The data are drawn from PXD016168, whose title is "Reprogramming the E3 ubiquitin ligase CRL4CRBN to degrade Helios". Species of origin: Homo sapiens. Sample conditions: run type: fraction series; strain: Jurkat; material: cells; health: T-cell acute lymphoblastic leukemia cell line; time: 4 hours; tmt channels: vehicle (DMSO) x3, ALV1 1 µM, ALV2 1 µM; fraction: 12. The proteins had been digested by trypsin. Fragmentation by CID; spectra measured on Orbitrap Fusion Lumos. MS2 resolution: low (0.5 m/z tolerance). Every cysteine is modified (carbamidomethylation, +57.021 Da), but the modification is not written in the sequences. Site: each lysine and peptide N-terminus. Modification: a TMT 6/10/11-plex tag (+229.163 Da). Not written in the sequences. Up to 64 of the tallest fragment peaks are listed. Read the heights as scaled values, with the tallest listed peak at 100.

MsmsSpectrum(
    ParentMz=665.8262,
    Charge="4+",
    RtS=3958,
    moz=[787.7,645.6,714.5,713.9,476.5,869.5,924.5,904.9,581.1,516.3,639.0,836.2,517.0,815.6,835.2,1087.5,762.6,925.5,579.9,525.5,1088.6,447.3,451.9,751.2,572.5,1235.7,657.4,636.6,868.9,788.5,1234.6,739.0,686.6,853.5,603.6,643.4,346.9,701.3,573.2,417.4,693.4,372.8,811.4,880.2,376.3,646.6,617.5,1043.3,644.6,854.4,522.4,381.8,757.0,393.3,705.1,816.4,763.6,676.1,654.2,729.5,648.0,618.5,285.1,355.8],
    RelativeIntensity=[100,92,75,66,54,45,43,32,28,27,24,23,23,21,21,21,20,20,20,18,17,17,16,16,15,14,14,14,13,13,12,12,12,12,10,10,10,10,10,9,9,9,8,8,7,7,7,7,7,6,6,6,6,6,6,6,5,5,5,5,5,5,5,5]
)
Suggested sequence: YENGCAYFHEEEREGLAK
Chance of being right: 0.99
Elemental formula: C111[13C]8H176N28[15N]2O37S
Calculated monoisotopic mass: 2659.2742 Da
Error: +0.5 ppm
Intensity explained: 65%
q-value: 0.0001
Peak assignments: 787.7 y11++, 645.6 y9++, 713.9 y10++ or y16+++, 476.5 y10+++, 924.5 b6, 904.9 y13++, 581.1 y8++, 516.3 y7++, 815.6 b11++, 1087.5 b7, 762.6 b17+++, 925.5 b6 iso1, 579.9 y12+++, 525.5 y11+++, 1088.6 b7 iso1, 447.3 y2, 451.9 y6++, 636.6 b3 or y9-H2O++, 868.9 y12++, 1234.6 b8, 739.0 b16+++, 686.6 b9++, 853.5 b5, 603.6 y13+++, 701.3 b15+++, 693.4 b4, 880.2 b12++, 376.3 y1, 617.5 y4, 854.4 b5 iso1, 522.4 b2, 393.3 b1, 705.1 y10-H2O++, 729.5 y5-NH3